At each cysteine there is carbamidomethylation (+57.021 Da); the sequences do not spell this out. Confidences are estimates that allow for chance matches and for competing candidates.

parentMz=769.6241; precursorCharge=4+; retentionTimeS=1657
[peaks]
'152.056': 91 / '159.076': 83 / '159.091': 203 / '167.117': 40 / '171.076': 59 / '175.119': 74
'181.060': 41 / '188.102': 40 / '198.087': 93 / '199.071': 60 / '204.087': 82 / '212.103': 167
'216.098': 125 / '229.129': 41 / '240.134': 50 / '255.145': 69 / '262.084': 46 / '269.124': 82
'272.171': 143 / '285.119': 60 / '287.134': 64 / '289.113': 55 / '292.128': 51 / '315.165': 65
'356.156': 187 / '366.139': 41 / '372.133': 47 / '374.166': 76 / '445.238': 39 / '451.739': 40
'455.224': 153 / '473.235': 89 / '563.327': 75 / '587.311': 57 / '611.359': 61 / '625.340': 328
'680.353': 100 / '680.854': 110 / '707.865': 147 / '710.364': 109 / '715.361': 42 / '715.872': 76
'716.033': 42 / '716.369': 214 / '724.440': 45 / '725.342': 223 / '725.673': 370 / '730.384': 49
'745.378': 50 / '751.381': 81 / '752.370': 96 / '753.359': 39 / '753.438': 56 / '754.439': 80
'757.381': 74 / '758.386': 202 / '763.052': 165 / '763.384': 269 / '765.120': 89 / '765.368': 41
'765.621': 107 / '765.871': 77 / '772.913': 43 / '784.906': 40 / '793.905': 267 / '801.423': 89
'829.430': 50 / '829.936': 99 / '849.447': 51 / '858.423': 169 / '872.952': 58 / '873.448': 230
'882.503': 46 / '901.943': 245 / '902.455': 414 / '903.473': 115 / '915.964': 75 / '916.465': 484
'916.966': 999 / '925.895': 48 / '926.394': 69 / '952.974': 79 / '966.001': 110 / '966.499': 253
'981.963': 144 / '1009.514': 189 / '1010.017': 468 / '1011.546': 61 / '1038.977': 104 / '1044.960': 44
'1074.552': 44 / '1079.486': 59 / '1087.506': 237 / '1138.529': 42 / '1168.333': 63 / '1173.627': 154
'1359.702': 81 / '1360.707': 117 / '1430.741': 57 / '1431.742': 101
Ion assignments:
159.091: imm. W
175.119: y1
255.145: y2-NH3
272.171: y2
315.165: KGE internal
372.133: PNC internal
451.739: b8++
563.327: y10++
611.359: y5-NH3
707.865: y12++
724.440: y6-NH3
725.342: y19+++
725.673: y19+++ isotope
730.384: b6
758.386: y13++
765.120: prec-H2O++++
765.368: prec-NH3++++
765.621: prec-NH3++++ isotope
765.871: prec-NH3++++ 2nd isotope
784.906: y14-H2O++
793.905: y14++
801.423: b7
858.423: y15++
901.943: y16++
981.963: y17++
1038.977: y18++
1087.506: y19++
Best match: KKGETWATPNCSEATCEGNNVISLRPR
Confidence: 99%
Other possibilities: nothing close
Modified residues: only the fixed ones; Elemental formula: C127H207N41O44S2; Precursor error: +0.4 ppm; Share of listed intensity explained: 28%; Backbone bonds with an ion: 13 of 26; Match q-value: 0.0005; Residues the ladder does not order: K1-W6, C16-E17, G18-R25
Probably mixed in: ASQSVSSNLAWYQQKPGQAPR/3 at m/z 768.39, with b2 159.076, b3 287.134, b4 374.166, b5 473.235, y6 625.340, y7 753.438

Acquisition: Proteins were cut into peptides with trypsin. Which fragmentation method? HCD.